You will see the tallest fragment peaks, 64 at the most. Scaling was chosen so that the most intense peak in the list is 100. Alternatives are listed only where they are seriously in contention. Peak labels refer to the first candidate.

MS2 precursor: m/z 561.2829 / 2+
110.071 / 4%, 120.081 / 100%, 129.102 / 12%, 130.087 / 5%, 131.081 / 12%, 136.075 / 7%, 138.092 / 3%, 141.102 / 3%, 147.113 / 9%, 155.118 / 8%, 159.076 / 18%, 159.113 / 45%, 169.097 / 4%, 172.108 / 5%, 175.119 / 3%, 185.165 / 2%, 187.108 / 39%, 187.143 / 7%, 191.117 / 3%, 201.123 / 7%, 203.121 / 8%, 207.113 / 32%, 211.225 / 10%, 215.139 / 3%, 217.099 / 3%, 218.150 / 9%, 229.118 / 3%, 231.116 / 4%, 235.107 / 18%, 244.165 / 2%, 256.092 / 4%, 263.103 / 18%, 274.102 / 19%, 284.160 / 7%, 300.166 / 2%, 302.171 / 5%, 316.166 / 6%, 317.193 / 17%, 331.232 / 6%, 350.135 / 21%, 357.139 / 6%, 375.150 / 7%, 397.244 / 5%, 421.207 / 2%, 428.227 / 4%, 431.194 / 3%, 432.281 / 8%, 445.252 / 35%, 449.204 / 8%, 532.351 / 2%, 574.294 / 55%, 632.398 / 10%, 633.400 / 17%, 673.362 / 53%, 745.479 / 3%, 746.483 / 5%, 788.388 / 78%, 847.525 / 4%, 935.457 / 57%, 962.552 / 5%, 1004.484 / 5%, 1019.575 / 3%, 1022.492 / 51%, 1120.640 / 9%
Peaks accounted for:
- y3, 317.193
- y4, 445.252
- y5, 574.294
- y6, 673.362
- y7, 788.388
- y8, 935.457
- y9, 1022.492
- b2, 187.108
- b4, 449.204
- y1-NH3, 172.108
- y3-NH3, 300.166
- y4-NH3, 428.227
- y9-H2O, 1004.484
- b2-H2O, 169.097
- b3-H2O, 316.166
- b4-H2O, 431.194
- a2, 159.113
- a4, 421.207
- int(VE-CO), 201.123
- int(SF-CO), 207.113
- int(SF-H2O), 217.099
- int(VE), 229.118
- int(SF), 235.107
- int(FD), 263.103
- int(SFD), 350.135
- Imm-F, 120.081
Hits:
1. VSFDVEQGAR(+14.02), 85%
Chemical formula: C48H76N14O17; Theoretical neutral mass: 1120.5513 Da; Matched intensity: 72%; Bond coverage: 7 of 9; Taxon: Bacillus subtilis; Neutral mass: 1120.551 Da; Order taken from the database: G8-R10

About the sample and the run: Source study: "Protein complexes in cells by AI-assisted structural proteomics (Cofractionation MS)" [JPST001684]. Species: Bacillus subtilis subsp. subtilis str. 168. Sample details: strain: 168. Digestion of the proteins employed trypsin. The peptides were measured on Q Exactive.